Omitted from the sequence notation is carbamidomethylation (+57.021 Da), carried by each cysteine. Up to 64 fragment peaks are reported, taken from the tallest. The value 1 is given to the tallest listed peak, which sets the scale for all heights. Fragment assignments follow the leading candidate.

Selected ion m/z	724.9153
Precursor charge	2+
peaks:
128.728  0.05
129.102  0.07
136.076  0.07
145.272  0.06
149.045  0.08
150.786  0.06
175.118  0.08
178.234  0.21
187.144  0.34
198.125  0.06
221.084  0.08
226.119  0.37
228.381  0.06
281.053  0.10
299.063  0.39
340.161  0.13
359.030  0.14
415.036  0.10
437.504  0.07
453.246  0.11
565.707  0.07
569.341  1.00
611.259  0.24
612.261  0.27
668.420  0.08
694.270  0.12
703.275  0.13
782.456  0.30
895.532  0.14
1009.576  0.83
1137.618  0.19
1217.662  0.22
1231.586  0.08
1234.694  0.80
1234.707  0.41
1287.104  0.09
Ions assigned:
| m/z | ion |
|---|---|
| 175.118 | y1 |
| 187.144 | a2 |
| 198.125 | internal-PQ-CO |
| 226.119 | internal-PQ |
| 340.161 | internal-PQN |
| 453.246 | internal-LPQN |
| 569.341 | y5 |
| 668.420 | y6 |
| 782.456 | y7 |
| 895.532 | y8 |
| 1009.576 | y9 |
| 1137.618 | y10 |
| 1217.662 | y11-NH3 |
| 1234.694 | y11 |
Top hit: TLPQNLNVPSPIR - confident, 99%
Chemical formula: C64H109N19O19; Bonds covered: 8 of 12; Neutral mass: 1447.816 Da; Stretches of unproven order: T1-L2, P9-I12

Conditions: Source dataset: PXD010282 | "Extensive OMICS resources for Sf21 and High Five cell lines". Species listed for the study: Spodoptera frugiperda and Trichoplusia ni. Sample conditions: strain: High Five; material: cells; extract: tryptic peptides, high pH reversed-phase prefractionated; method: MaxQuant Andromeda peak list, HCD FTMS. enzyme=trypsin. Note that fragments of known charge are reported as if singly charged.